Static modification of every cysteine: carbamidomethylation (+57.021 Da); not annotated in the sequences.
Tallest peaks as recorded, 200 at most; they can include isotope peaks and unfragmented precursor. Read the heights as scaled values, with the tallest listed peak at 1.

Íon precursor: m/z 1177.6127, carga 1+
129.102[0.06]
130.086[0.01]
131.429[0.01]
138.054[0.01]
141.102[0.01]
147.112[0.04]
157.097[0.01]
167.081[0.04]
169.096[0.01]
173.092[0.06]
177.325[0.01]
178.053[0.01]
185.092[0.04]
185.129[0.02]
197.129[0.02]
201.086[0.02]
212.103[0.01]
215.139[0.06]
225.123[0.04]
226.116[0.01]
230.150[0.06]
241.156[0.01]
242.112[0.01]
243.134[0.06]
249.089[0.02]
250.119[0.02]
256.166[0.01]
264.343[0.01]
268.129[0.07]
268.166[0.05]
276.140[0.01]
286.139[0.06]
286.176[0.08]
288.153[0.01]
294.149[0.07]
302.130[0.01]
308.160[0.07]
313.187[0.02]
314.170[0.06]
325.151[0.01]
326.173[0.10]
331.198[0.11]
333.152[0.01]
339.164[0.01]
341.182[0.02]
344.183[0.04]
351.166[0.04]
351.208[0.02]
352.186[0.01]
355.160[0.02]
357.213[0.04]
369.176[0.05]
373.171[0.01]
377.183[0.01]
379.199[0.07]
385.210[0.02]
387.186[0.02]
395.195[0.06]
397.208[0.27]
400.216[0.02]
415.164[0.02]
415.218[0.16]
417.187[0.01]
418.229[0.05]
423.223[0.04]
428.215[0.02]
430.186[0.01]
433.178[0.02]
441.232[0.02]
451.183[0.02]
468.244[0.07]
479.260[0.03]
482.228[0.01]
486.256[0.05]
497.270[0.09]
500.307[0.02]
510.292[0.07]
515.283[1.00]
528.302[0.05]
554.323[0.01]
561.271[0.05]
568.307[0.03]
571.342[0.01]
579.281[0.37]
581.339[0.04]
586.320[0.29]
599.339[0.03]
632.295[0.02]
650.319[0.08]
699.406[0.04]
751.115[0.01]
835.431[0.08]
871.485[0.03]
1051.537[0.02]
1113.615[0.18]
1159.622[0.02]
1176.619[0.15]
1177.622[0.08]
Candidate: EITALAPSTM[Oxidation]K, 0.99
Modifications: oxidation on M10
Chemical formula: C50H88N12O18S
Calculated monoisotopic mass: 1176.6060 Da
Precursor mass error: -0.5 ppm
Intensity explained: 61%
Backbone bonds with an ion: 9 of 10
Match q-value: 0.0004
Precursor neutral mass: 1176.605 Da
Residues the ladder does not order: E1-I2
Peak labels:
m/z 515.283: y5-CH4SO
m/z 579.281: y5
m/z 586.320: y6-CH4SO
m/z 1113.615: precursor-CH4SO
m/z 415.218: b4
m/z 331.198: y3-CH4SO
m/z 650.319: y6
m/z 286.176: ITA internal
m/z 268.129: PST-H2O internal
m/z 294.149: y2
m/z 510.292: b5-H2O
m/z 395.195: y3
m/z 129.102: y1-H2O
m/z 286.139: PST internal
m/z 230.150: y2-CH4SO
m/z 243.134: b2
m/z 215.139: a2
m/z 528.302: b5
m/z 268.166: ITA-H2O internal
m/z 418.229: y4-CH4SO
m/z 561.271: y5-H2O
m/z 357.213: TALA internal
m/z 699.406: y7-CH4SO
m/z 147.112: y1
m/z 344.183: b3
m/z 599.339: b6
m/z 871.485: y9-CH4SO
m/z 433.178: PSTM[Oxidation] internal
m/z 500.307: a5
m/z 377.183: y3-H2O
m/z 482.228: y4
m/z 276.140: y2-H2O
m/z 571.342: a6
m/z 256.166: ALA internal

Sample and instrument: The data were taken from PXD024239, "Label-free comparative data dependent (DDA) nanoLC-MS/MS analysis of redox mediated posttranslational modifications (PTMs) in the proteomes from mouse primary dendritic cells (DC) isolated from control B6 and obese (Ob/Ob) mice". The sample originates from Mus musculus. The digestion used trypsin. These spectra were measured on Q Exactive HF.